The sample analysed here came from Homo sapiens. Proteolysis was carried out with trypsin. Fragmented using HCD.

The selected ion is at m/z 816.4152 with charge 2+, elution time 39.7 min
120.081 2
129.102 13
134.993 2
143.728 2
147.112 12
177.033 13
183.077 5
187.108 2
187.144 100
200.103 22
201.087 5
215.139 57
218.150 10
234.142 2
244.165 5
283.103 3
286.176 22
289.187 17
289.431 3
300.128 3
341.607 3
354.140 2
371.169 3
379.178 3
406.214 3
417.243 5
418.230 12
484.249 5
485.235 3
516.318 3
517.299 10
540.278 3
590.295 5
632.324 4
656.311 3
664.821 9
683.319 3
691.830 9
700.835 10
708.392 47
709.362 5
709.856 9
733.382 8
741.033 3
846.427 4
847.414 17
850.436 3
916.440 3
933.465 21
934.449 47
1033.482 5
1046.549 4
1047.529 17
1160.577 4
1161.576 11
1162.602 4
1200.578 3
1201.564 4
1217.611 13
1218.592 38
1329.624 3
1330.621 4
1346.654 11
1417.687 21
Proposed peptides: {"TIAQGNLSNTDVQ[Deamidated]AAK": 0.99}
Mods: deamidation on Q13; Calculated monoisotopic mass: 1630.8162 Da; Share of listed intensity explained: 69%; Bond coverage: 13 of 15; Protein match: Cytochrome b-c1 complex subunit 2, mitochondrial (UQCRC2, P22695); Protein positions: 360-375; Order not fixed by the main ion series: T1-I2, N9-T10
Matched peaks:
120.081 2 ?
129.102 13 y(1)-H2O
134.993 2 ?
143.728 2 ?
147.112 12 y(1)
177.033 13 ?
183.077 5 ?
187.108 2 ?
187.144 100 a(2)
200.103 22 internal-AQ
201.087 5 internal-Q[Deamidated]A
215.139 57 b(2)
218.150 10 y(2)
234.142 2 ?
244.165 5 ?
283.103 3 ?
286.176 22 b(3)
289.187 17 y(3)
289.431 3 ?
300.128 3 internal-QGN
341.607 3 ?
354.140 2 ?
371.169 3 internal-AQGN
379.178 3 ?
406.214 3 ?
417.243 5 ?
418.230 12 y(4)
484.249 5 ?
485.235 3 ?
516.318 3 ?
517.299 10 y(5)
540.278 3 ?
590.295 5 ?
632.324 4 y(6)
656.311 3 ?
664.821 9 y(13)-H2O^2
683.319 3 ?
691.830 9 ?
700.835 10 y(14)-NH3^2
708.392 47 ?
709.362 5 ?
709.856 9 ?
733.382 8 ?
741.033 3 ?
846.427 4 ?
847.414 17 y(8)
850.436 3 ?
916.440 3 y(9)-H2O
933.465 21 ?
934.449 47 y(9)
1033.482 5 ?
1046.549 4 ?
1047.529 17 y(10)
1160.577 4 ?
1161.576 11 y(11)
1162.602 4 ?
1200.578 3 y(12)-H2O
1201.564 4 y(12)-NH3
1217.611 13 ?
1218.592 38 y(12)
1329.624 3 y(13)-NH3
1330.621 4 y(13)-NH3 iso1
1346.654 11 y(13)
1417.687 21 y(14)